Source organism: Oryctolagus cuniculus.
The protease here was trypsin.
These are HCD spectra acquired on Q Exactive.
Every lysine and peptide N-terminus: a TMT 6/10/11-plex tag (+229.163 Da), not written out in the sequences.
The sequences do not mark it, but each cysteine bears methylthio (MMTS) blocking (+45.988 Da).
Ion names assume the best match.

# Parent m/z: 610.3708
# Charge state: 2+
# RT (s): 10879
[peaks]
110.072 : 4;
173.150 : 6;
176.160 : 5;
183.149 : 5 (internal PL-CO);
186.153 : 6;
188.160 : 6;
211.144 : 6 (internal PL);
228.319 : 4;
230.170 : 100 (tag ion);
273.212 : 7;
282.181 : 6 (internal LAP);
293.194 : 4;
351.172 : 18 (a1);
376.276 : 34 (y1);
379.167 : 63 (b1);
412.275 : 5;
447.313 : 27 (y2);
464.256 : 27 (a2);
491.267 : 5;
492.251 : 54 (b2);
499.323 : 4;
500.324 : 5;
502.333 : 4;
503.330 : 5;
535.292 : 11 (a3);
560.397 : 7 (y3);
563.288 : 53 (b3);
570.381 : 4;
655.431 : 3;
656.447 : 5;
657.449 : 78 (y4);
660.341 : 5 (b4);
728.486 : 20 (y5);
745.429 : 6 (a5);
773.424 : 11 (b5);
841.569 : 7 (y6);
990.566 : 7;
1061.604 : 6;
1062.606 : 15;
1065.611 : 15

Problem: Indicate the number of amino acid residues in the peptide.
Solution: 7 residues in total.

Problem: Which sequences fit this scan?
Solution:
  CLAPLAK	firm, 99%

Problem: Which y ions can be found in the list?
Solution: y1, y2, y3, y4, y5 and y6.

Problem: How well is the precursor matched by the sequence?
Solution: The theoretical m/z is 610.3690, which gives an error of +3.0 ppm.

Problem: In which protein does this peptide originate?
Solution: Glyceraldehyde-3-phosphate dehydrogenase (GAPDH, P46406), residues 154 to 160 (other genes whose proteins hold it: 4).

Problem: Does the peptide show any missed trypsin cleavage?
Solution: No missed cleavages.